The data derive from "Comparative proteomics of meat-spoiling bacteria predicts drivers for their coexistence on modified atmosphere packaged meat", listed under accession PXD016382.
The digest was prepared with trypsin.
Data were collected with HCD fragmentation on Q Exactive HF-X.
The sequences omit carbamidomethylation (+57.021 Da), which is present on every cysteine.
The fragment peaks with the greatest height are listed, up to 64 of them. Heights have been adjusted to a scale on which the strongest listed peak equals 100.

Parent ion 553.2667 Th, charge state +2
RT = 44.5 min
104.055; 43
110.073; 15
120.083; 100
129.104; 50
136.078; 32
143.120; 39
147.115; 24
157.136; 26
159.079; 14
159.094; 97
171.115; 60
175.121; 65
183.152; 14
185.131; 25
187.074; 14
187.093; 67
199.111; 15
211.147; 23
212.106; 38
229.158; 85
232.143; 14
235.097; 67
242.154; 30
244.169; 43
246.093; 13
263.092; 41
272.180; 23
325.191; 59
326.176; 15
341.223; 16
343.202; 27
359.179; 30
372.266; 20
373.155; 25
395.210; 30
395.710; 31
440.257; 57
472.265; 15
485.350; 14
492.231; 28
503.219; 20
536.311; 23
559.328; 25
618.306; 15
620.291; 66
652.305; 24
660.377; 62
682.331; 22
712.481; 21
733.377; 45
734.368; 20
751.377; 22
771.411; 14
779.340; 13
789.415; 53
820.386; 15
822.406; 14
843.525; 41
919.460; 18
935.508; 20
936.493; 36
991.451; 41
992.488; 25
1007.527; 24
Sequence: GEWIQMADR
Probability: 98%
Other candidates: none in contention
Molecular formula: C47H72N14O15S
Mass error: +15.0 ppm
From protein: DEAD-box ATP-dependent RNA helicase CshB (cshB, A0A1D2K914)
Protein positions: 376-384
Precursor neutral mass: 1104.519 Da
Stretches of unproven order: G1-E2, M6-D8
Matched peaks:
m/z 159.094: immonium W
m/z 620.291: y5
m/z 175.121: y1
m/z 733.377: y6
m/z 104.055: immonium M
m/z 492.231: y4
m/z 373.155: b3
m/z 919.460: y7
m/z 159.079: a2
m/z 187.074: b2